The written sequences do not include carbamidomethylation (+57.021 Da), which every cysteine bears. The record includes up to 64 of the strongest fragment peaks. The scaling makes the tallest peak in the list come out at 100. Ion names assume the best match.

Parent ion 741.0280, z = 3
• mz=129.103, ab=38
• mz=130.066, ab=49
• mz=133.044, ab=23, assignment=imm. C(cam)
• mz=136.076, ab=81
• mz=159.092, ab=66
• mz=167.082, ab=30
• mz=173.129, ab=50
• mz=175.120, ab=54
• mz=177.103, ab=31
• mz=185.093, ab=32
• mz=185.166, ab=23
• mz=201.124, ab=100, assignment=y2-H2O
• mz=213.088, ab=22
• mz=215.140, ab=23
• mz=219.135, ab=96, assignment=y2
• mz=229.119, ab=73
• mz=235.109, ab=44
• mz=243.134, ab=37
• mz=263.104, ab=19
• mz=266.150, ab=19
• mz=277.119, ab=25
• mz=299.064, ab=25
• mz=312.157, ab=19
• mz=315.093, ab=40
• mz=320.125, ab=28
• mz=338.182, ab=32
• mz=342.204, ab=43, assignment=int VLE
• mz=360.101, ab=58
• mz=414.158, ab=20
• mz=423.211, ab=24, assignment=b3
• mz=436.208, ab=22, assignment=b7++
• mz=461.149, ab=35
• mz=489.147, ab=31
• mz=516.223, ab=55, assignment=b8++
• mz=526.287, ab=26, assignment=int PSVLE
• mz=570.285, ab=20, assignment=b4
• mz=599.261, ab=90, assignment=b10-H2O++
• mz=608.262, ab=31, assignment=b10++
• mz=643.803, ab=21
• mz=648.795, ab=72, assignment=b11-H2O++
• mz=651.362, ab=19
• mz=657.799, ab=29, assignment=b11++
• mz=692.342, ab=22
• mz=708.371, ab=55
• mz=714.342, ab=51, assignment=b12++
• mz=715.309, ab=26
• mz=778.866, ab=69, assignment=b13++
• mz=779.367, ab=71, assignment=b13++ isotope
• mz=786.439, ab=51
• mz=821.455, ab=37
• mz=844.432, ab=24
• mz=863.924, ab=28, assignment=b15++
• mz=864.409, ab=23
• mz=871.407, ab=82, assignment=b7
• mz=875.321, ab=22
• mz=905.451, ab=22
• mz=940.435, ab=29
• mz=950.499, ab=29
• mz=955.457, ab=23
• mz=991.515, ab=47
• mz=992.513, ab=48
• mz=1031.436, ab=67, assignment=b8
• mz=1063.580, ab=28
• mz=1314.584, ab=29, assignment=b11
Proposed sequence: RHEFTAECPSVLELGFETV - high
Mods: only the fixed ones | Formula: C98H149N25O32S | Monoisotopic mass: 2220.0521 Da | Explained intensity: 40% | Cleavages seen: 10 of 18 | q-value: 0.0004 | Protein: Beta-crystallin A4 (CRYBA4, P53673) | Location: 26-44 | Measured neutral mass: 2220.062 Da | Termini: one end was not made by the enzyme | Residues the ladder does not order: R1-E3, T5-E7, P9-S10, L14-G15, F16-E17, T18-V19

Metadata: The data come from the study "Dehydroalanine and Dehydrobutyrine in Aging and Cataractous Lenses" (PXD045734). Source species: Homo sapiens. Sample details: material: lens fiber cells; extract: urea-insoluble fraction. The peptides come from proteins digested with trypsin. Spectra were recorded on Q Exactive using HCD fragmentation.